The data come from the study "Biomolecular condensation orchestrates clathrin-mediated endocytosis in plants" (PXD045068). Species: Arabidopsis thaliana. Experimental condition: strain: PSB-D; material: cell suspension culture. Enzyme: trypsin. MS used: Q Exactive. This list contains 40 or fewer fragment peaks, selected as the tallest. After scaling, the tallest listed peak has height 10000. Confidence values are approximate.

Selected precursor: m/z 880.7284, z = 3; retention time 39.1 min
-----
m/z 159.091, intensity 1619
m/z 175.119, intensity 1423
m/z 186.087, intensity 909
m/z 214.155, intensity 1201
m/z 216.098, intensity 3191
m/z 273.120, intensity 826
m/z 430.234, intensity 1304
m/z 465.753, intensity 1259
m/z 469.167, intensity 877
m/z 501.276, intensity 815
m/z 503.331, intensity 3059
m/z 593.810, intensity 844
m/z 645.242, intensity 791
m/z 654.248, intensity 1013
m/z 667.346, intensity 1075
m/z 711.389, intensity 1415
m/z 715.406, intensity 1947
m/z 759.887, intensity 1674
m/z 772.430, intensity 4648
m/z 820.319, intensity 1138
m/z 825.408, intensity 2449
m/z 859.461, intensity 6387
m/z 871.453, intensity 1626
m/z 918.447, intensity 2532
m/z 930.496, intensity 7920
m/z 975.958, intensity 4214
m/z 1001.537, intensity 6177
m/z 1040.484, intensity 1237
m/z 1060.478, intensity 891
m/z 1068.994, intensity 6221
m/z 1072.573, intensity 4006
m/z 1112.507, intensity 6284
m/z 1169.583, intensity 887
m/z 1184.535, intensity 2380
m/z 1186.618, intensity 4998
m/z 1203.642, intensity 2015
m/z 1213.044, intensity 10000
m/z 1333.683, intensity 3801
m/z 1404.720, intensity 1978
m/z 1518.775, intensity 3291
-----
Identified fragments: y1 175.119, y4 503.331, y6 715.406, y7 772.430, y8 859.461, y8^2 430.234, y9 930.496, y9^2 465.753, y10 1001.537, y10^2 501.276, y11 1072.573, y12 1186.618, y12^2 593.810, y13 1333.683, y13^2 667.346, y14 1404.720, y15 1518.775, y15^2 759.887, y16^2 825.408, y17^2 918.447, y18^2 975.958, y19^2 1040.484, y20^2 1068.994, y21^2 1112.507, y23^2 1184.535, y24^2 1213.044, b2 216.098, b3 273.120, y12-NH3 1169.583, y20-NH3^2 1060.478, internal-NA 186.087, Imm-W 159.091
Proposed peptides:
#1 TNGGSSGEDWMNAFNAAASGPDSLKR (confidence 99%)
Mods: none
Formula: C109H166N34O41S
Monoisotopic mass: 2639.1670 Da
Share of listed intensity explained: 91%
Bonds covered: 20 of 25
Observed mass: 2639.163 Da